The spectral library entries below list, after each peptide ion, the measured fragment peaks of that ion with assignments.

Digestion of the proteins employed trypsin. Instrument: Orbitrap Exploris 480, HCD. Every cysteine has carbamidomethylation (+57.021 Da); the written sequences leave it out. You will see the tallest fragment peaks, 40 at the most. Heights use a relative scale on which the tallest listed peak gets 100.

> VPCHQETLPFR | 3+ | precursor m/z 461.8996
110.071 86 Imm-H
120.080 98 Imm-F
129.102 92
130.086 21
132.101 49
136.075 88
147.112 40
157.133 68
173.128 36
175.118 88 y(1)
182.081 21
183.113 26
185.128 25
187.143 23
199.071 80
200.138 29
201.122 35
207.112 23
217.081 57
245.185 100
266.151 24
294.144 21
312.154 65
330.165 20
359.027 54
361.197 49
419.239 57 y(3)
425.262 26
429.085 24
514.268 20 y(8)^2
538.348 20
630.281 44
633.375 19 y(5)
636.347 24
639.391 25
694.381 20
762.408 21 y(6)
824.403 46
890.467 29 y(7)
943.495 46
Confidence: 99%

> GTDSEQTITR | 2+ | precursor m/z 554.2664
110.071 100
113.071 21
115.087 18
129.102 59
130.086 20
131.081 42 a(2)
141.066 44 b(2)-H2O
143.081 24
147.113 32
159.076 37 b(2)
175.119 52 y(1)
186.124 17
203.067 11
204.134 65
217.081 16
221.103 12
235.119 11
249.098 11
256.093 29 b(3)-H2O
267.109 27
276.167 30 y(2)
298.138 21
303.205 22
381.187 33
389.252 15 y(3)
397.207 30
409.182 43
418.731 22
490.298 39 y(4)
496.278 14
601.331 14 y(5)-NH3
618.355 53 y(5)
699.403 84
706.315 31
747.399 35 y(6)
805.382 35
834.428 49 y(7)
836.460 13
904.450 14
949.457 64 y(8)
Confidence: 99%

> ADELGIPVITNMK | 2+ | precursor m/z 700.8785
110.071 23
120.080 92
129.102 57 y(1)-H2O
130.086 12 y(1)-NH3
133.042 17
136.075 60
141.102 22
143.117 20
147.112 28 y(1)
155.080 16
157.133 16
159.075 18 a(2)
166.085 15
169.097 23
169.133 19
171.112 18
173.127 13
175.118 24
187.070 47 b(2)
187.143 12
197.127 34
201.122 23
215.138 21
228.132 12
243.132 15
244.092 14
245.074 16
254.148 14
310.213 14 internal IPV
316.112 34 b(3)
358.161 12 internal DEL
371.135 20
389.147 13
458.221 12 a(5)
486.216 17 b(5)
493.242 29 y(4)
606.324 17 y(5)
608.316 14
802.443 100 y(7)
972.550 21 y(9)
Confidence: 99%